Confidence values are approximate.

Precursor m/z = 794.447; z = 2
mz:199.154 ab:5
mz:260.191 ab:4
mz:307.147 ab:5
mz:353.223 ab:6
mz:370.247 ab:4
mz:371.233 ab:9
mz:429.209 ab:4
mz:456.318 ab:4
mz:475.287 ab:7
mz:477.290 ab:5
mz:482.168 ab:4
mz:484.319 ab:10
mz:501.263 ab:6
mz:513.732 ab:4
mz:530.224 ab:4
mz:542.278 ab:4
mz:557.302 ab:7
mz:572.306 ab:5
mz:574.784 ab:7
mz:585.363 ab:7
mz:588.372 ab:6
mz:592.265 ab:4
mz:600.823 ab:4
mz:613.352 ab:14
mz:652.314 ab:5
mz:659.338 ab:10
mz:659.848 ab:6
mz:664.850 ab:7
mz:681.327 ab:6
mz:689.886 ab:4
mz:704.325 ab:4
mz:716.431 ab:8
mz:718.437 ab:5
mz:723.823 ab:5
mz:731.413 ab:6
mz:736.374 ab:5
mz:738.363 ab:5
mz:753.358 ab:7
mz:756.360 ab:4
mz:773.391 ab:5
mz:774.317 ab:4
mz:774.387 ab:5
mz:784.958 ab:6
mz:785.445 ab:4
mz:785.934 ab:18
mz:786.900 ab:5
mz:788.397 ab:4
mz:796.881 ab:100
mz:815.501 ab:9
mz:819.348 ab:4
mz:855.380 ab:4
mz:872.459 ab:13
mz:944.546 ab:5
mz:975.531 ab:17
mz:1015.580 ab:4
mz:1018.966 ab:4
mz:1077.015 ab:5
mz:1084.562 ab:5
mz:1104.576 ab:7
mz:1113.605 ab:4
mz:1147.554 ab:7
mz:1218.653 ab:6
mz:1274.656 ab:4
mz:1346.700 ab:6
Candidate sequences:
#1 KLELEC(+57.02)VQLSQIK [99%]
Mods: carbamidomethylation on C6; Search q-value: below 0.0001
Annotation: 353.22 b_3-H2O, 370.25 y_3-H2O, 371.23 b_3, 456.32 a_4, 475.29 y_4, 484.32 b_4, 557.30 b_9^2, 585.36 a_5, 588.37 y_5, 600.82 b_10^2, 613.35 b_5, 664.85 b_11^2, 716.43 y_6, 756.36 b_6-NH3, 773.39 b_6, 785.45 precursor-H2O^2, 785.93 precursor-NH3^2, 815.50 y_7, 872.46 b_7, 975.53 y_8, 1104.58 y_9, 1113.61 b_9, 1346.70 y_11

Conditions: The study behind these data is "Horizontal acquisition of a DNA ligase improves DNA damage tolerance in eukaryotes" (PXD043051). Taxonomy: Adineta vaga. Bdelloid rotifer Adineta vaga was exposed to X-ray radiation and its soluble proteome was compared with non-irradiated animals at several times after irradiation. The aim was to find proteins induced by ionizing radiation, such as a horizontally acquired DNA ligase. Sample details: material: whole animal soluble protein extract. Digestion of the proteins employed trypsin. Data were collected on timsTOF Pro.